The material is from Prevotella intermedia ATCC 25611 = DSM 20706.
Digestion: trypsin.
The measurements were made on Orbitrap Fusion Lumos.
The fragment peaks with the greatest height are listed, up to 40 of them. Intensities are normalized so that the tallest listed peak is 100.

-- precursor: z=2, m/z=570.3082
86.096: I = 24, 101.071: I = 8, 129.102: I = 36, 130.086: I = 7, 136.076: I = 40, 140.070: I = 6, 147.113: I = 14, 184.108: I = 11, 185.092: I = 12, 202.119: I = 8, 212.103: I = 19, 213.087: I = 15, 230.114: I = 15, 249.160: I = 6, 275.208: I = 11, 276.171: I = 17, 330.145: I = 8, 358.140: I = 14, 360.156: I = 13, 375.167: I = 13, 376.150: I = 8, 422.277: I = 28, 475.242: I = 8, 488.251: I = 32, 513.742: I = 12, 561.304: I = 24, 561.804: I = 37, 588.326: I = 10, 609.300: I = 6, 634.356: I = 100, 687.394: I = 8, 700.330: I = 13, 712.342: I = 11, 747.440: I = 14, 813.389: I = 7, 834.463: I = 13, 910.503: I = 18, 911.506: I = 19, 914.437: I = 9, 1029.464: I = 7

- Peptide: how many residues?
  Peptide length = 9 residues.

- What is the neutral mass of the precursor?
  1138.602 Da, the result of (m/z minus 1.00728) times 2.

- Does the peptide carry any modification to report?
  No reportable modification.

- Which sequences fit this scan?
  QTYLPDFKK (confidence 99%)

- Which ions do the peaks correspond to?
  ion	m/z
Imm-L/I	86.10
a1	101.07
y1-H2O	129.10
y1-NH3	130.09
Imm-Y	136.08
y1	147.11
a2	202.12
b2-H2O	212.10
b2-NH3	213.09
b2	230.11
y2	275.21
int FK	276.17
int PDF	360.16
b3-H2O	375.17
b3-NH3	376.15
y3	422.28
b4-H2O	488.25
p-H2O++	561.30
y5	634.36
b6-H2O	700.33
y6	747.44
y7	910.50
y7 13C	911.51

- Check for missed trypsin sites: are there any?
  Missed after K8; count 1.

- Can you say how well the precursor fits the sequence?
  m/z calculated: 570.3084. Resulting error: -0.4 ppm.

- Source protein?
  Uncharacterized protein (PIOMA14_I_0023, A0A0S3UG90), residues 23 to 31; number of other genes with the same peptide: 9.

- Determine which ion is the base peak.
  That peak, m/z 634.356, is y5: the last 5 residues (PDFKK), charge 1+.